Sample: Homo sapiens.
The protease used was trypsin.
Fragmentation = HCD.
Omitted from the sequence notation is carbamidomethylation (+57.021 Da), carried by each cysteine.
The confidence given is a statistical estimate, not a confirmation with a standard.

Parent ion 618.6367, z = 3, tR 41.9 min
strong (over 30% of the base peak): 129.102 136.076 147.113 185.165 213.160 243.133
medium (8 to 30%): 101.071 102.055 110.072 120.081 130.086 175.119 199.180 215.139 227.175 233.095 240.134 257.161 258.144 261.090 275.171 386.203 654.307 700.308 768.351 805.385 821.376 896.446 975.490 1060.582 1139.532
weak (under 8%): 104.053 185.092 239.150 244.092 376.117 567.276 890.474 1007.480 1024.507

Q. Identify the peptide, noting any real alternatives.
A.
1. VLLEMEDQKNSYEQK, 0.99

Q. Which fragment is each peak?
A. y1 (147.113) | y2 (275.171) | y4 (567.276) | y5 (654.307) | y6 (768.351) | y7 (896.446) | y8 (1024.507) | y9 (1139.532) | y11(2+) (700.308) | y13(2+) (821.376) | b2 (213.160) | y1-18 (129.102) | y1-17 (130.086) | y2-18 (257.161) | y2-17 (258.144) | y3-18 (386.203) | y8-17 (1007.480) | a2 (185.165) | LL-28 internal (199.180) | LE-28 internal (215.139) | LL internal (227.175) | EM-28 internal (233.095) | LE internal (243.133) | DQ internal (244.092) | EM internal (261.090) | MED internal (376.117) | imm(Q) (101.071) | imm(E) (102.055) | imm(M) (104.053) | imm(Y) (136.076)

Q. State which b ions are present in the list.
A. b2.

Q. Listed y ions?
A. y1, y2, y4, y5, y6, y7, y8, y9, y11 and y13.

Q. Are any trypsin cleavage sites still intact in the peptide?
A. 1; cleavage was missed after K9.

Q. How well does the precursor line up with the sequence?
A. The mass error is +0.3 ppm, as the calculated m/z is 618.6365.